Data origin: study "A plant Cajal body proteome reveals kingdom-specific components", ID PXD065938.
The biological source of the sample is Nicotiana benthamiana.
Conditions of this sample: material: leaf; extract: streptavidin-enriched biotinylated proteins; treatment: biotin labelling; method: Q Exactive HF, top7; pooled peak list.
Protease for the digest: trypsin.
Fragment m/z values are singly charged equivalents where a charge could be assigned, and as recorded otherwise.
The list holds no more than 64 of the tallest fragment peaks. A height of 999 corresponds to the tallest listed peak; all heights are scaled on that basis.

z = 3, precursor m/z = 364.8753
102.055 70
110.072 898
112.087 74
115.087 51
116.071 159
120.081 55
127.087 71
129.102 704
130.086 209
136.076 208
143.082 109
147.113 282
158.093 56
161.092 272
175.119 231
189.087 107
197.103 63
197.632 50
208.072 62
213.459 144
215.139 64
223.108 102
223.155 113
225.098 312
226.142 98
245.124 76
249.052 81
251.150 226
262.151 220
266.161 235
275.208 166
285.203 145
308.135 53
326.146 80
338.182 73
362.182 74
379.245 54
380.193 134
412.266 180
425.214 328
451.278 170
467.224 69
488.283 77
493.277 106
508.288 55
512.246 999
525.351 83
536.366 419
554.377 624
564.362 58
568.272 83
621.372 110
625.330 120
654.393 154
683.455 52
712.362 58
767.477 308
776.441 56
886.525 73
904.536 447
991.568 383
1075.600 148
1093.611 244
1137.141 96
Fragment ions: 110.072 [immonium H] | 129.102 [y1-H2O] | 904.536 [y7] | 991.568 [y8] | 767.477 [y6] | 147.113 [y1] | 161.092 [a2] | 130.086 [y1-NH3] | 412.266 [y3] | 275.208 [y2] | 654.393 [y5] | 380.193 [internal-HLE] | 189.087 [b2] | 493.277 [internal-HLEL] | 525.351 [y4] | 568.272 [b5] | 326.146 [b3] | 362.182 [internal-HLE-H2O] | 338.182 [internal-SHL] | 886.525 [y7-H2O] | 102.055 [immonium E] | 467.224 [internal-SHLE] | 508.288 [internal-ELHK] | 379.245 [internal-LHK] | 308.135 [b3-H2O]
Proposed sequence: TSHLELHKK
Estimated probability: 0.99
Modified residues: none
Precursor error: -4.3 ppm
Share of listed intensity explained: 44%
Backbone bonds with an ion: 8 of 8
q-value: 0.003
Source protein: Small ribosomal subunit protein uS15c (rps15, Q3C1P7)
Location: 34-42
Termini: one end was not made by the enzyme
Order not fixed by the main ion series: none